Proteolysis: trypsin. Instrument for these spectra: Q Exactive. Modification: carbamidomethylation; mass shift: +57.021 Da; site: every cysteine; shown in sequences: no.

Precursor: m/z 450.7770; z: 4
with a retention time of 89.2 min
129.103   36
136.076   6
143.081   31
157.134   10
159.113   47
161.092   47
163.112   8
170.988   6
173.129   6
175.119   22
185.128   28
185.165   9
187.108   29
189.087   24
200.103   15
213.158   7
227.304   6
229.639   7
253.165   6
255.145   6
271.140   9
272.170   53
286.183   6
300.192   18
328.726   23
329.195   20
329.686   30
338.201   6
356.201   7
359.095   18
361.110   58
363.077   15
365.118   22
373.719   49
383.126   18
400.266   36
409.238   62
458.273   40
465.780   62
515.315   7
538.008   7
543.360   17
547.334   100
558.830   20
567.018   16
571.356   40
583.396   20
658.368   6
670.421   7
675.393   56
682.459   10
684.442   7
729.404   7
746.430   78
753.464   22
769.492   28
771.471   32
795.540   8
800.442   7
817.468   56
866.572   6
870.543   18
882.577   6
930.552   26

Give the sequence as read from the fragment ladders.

Given a precursor m/z of 450.7770 and a charge of 4+, the neutral mass equals 1799.079 Da.

From the C-terminus, the y series, with water plus one proton (19.018) as its origin:
y1 175.119: +156.101 = R
y2 272.170: +97.051 = P
y3 400.266: +128.096 = K
y4 547.334: +147.068 = F
y5 675.393: +128.059 = Q
y6 746.430: +71.037 = A
y7 817.468: +71.038 = A
y8 930.552: +113.084 = L/I
The last y ion falls 869.53 short of MH+, which corresponds to a stretch that the mass alone does not identify

b series, reading in from the N-terminus, initial value a proton (1.007):
b2 189.087: +188.080 = a gap consistent with G + M, or S + T
b4 458.273: +269.186 = a gap consistent with L/I + R
b5 571.356: +113.083 = L/I
b6 684.442: +113.086 = L/I
b7 771.471: +87.029 = S
b8 870.543: +99.072 = V

These steps get as far as [188.080][269.186]LLSVLAAQFKPR, leaving the gaps open. Leu and Ile weigh the same, so both are written L.

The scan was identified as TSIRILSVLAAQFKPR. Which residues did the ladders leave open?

The gap of 188.080 is TS, calculated 188.080.
The gap of 269.186 is IR, calculated 269.185.
Its calculated mass is 1799.078 Da, and the precursor gives 1799.079.

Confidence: 0.99
What each peak is:
int. AA	143.081
int. LA-CO	157.134
int. SV-CO	159.113
a2	161.092
y1	175.119
int. LA	185.128
int. VL-CO	185.165
int. SV	187.108
b2	189.087
int. AQ	200.103
int. VL	213.158
b4²⁺	229.639
y2-NH3	255.145
int. AAQ	271.140
y2	272.170
b5²⁺	286.183
int. LSV	300.192
y5-NH3²⁺	329.686
y5²⁺	338.201
y6²⁺	373.719
y3	400.266
y7²⁺	409.238
b4	458.273
y8²⁺	465.780
y9²⁺	515.315
y14³⁺	538.008
a5	543.360
y4	547.334
y10²⁺	558.830
y15³⁺	567.018
b5	571.356
y5-NH3	658.368
y5	675.393
b6	684.442
y6-NH3	729.404
y6	746.430
b7-H2O	753.464
b7	771.471
y7-NH3	800.442
y7	817.468
b8	870.543
y8	930.552